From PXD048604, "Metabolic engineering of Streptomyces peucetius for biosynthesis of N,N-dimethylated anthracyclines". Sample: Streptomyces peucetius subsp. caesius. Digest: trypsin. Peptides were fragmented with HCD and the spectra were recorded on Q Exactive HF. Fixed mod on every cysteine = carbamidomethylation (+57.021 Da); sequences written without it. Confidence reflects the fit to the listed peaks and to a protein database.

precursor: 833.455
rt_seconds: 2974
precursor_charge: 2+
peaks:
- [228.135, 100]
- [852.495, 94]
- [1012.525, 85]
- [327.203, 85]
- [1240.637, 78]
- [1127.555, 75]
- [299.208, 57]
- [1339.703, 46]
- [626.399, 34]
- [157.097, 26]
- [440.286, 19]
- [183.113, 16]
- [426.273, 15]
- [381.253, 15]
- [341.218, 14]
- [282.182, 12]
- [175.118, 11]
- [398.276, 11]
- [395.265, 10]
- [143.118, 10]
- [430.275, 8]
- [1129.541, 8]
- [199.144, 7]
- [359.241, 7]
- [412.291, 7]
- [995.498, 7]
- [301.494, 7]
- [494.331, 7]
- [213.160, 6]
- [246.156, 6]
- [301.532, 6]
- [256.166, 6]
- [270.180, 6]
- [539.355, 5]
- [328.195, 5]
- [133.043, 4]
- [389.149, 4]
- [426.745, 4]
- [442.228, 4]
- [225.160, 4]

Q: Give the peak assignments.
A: C(cam) immonium = 133.043; b2 = 157.097; y1 = 175.118; int. VV = 199.144; int. VL = 213.160; b3 = 228.135; y2 = 246.156; int. ALA = 256.166; int. AVV = 270.180; a4 = 299.208; b4 = 327.203; y3 = 359.241; int. PVAL = 381.253; int. LDC = 389.149; a5 = 398.276; b5 = 426.273; y4 = 430.275; b6 = 539.355; y6 = 626.399; y8 = 852.495; y9-NH3 = 995.498; y9 = 1012.525; y10 = 1127.555; y11 = 1240.637; y12 = 1339.703

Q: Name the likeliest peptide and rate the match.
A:
1. VGAVVLDCPEPVALAR (near certain)

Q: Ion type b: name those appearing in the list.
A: b2, b3, b4, b5 and b6.